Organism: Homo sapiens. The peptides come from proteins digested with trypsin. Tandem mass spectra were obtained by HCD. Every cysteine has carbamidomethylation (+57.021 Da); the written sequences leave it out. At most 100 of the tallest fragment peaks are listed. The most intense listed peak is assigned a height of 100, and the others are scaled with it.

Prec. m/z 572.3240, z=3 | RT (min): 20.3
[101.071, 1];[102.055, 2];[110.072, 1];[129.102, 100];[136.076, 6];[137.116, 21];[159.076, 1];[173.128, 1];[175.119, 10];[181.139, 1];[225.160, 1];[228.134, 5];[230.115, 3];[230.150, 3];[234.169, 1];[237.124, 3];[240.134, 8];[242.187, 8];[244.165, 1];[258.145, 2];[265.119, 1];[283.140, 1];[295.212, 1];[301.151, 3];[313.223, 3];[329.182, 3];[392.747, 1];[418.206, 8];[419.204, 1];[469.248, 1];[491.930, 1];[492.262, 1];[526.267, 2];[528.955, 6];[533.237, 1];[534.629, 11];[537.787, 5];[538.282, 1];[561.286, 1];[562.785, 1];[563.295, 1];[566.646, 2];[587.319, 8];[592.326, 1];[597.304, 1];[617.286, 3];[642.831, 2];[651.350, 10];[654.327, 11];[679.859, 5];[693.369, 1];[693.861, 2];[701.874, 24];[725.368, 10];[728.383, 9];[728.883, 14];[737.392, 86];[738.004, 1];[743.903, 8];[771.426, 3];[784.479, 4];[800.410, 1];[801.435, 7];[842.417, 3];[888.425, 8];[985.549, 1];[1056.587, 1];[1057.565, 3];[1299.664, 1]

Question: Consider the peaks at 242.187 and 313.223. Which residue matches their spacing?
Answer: Subtraction gives 71.036, which matches the residue mass of alanine (A) (71.037).

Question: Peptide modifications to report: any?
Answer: Modifications to report: none.

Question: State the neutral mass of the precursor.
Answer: A neutral mass of 1713.950 Da follows from (m/z − 1.00728) × 3.

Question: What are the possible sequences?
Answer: LKATQVSKGIRDNER (secure, 99%)

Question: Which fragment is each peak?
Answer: 175.12 [y1] | 418.21 [y3] | 533.24 [y4] | 537.79 [y9++] | 587.32 [y10++] | 651.35 [y11++] | 701.87 [y12++] | 737.39 [y13++] | 491.93 [y13+++] | 801.44 [y14++] | 534.63 [y14+++] | 242.19 [b2] | 313.22 [b3] | 842.42 [y7-NH3] | 642.83 [y11-NH3++] | 728.38 [y13-H2O++] | 728.88 [y13-NH3++] | 225.16 [b2-NH3] | 295.21 [b3-H2O] | 566.65 [precursor-NH3+++] | 228.13 [internal QV] | 230.12 [internal TQ] | 283.14 [internal ATQ-H2O] | 301.15 [internal ATQ] | 329.18 [internal TQV] | 101.07 [imm. Q] | 102.06 [imm. E] | 492.26 [y13+++ M+1]